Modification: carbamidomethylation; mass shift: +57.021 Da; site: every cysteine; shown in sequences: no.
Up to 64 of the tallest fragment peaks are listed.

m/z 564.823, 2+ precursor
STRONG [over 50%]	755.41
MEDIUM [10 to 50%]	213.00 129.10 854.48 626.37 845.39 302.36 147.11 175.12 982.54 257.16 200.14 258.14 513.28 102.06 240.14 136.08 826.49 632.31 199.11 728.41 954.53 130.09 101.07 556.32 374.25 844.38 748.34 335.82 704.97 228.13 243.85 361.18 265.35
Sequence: RQDLIEVQK
P(correct): 0.98
Modifications: none
Molecular formula: C48H85N15O16
Intensity explained: 58%
Bond coverage: 5 of 8
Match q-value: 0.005
Order not fixed by the main ion series: R1-L4
Marked peaks: 101.07: imm Q; 102.06: imm E; 129.10: y1-H2O; 130.09: y1-NH3; 147.11: y1; 200.14: int VQ-CO; 228.13: int VQ; 257.16: y2-H2O; 258.14: y2-NH3; 374.25: y3; 513.28: b4; 556.32: parent-NH3++; 626.37: b5; 755.41: b6; 854.48: b7; 954.53: y8-H2O; 982.54: b8

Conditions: Source species: Saccharomyces cerevisiae. Complexome profiling of yeast mitochondria: digitonin-solubilised mitochondrial protein assemblies were separated by blue native gel electrophoresis, the gel lane was cryo-sliced into 0.3 mm slices and each slice was analysed by quantitative LC-MS to build abundance-mass profiles for the mitochondrial proteome. The profiles were used to find assemblies and quality-control factors at the protein import gate. The sample: material: isolated mitochondria; extract: digitonin-solubilised protein complexes, blue native gel slice; fraction: gel slice 113. Proteolytic enzyme: trypsin. Source instrument: Orbitrap Exploris 480.